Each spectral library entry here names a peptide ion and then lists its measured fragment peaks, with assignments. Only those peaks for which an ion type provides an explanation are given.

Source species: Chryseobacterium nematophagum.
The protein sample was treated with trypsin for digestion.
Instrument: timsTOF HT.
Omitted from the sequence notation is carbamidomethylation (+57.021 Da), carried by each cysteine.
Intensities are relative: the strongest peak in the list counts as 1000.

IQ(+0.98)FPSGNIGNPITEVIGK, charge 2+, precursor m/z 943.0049
m=243.134 i=41 = b2 / m=469.241 i=33 = b4-H2O
m=545.332 i=50 = y5 / m=646.372 i=44 = y6
m=728.322 i=34 = b7-NH3 / m=745.354 i=48 = b7
m=821.945 i=407 = y16 2+ / m=856.514 i=122 = y8
m=915.451 i=40 = b9 / m=970.554 i=30 = y9
m=1012.480 i=31 = b10-NH3 / m=1027.577 i=122 = y10
m=1029.484 i=31 = b10 / m=1140.673 i=51 = y11
m=1478.805 i=57 = y15-NH3 / m=1495.818 i=1000 = y15
m=1771.901 i=146 = y17 / m=1885.011 i=615 = prec
Probability correct: 0.98

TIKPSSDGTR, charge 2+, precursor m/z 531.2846
m=333.187 i=55 = y3 / m=360.165 i=10 = y7 2+
m=448.219 i=10 = y4 / m=535.247 i=17 = y5
m=622.280 i=48 = y6 / m=701.321 i=25 = y7-H2O
m=702.303 i=30 = y7-NH3 / m=719.331 i=1000 = y7
m=830.399 i=45 = y8-NH3 / m=847.428 i=320 = y8
m=1061.563 i=128 = prec
Probability correct: 0.99

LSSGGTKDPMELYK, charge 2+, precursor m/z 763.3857
m=292.166 i=84 = y2-H2O / m=310.175 i=157 = y2
m=423.261 i=90 = y3 / m=552.306 i=88 = y4
m=591.302 i=66 = y10 2+ / m=619.813 i=119 = y11 2+
m=631.342 i=54 = b7 / m=697.833 i=52 = y13-H2O 2+
m=698.326 i=105 = y13-NH3 2+ / m=728.357 i=73 = b8-H2O
m=746.372 i=522 = b8 / m=754.362 i=132 = prec-H2O 2+
m=780.395 i=699 = y6 / m=895.435 i=165 = y7
m=1006.497 i=59 = y8-NH3 / m=1023.515 i=117 = y8
m=1103.502 i=496 = b11 / m=1216.580 i=162 = b12
m=1238.608 i=59 = y11 / m=1325.649 i=758 = y12
m=1412.678 i=1000 = y13
Probability correct: 0.99

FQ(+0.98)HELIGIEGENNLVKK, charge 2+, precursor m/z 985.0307
m=414.179 i=27 = b3 / m=543.218 i=57 = b4
m=628.308 i=22 = a5 / m=656.306 i=108 = b5
m=715.446 i=17 = y6 / m=769.387 i=46 = b6
m=826.417 i=12 = b7 / m=901.505 i=22 = y8
m=939.485 i=30 = b8 / m=1030.549 i=20 = y9
m=1200.663 i=82 = y11 / m=1313.754 i=21 = y12
m=1692.933 i=63 = y15 / m=1969.045 i=1000 = prec
Probability correct: 0.95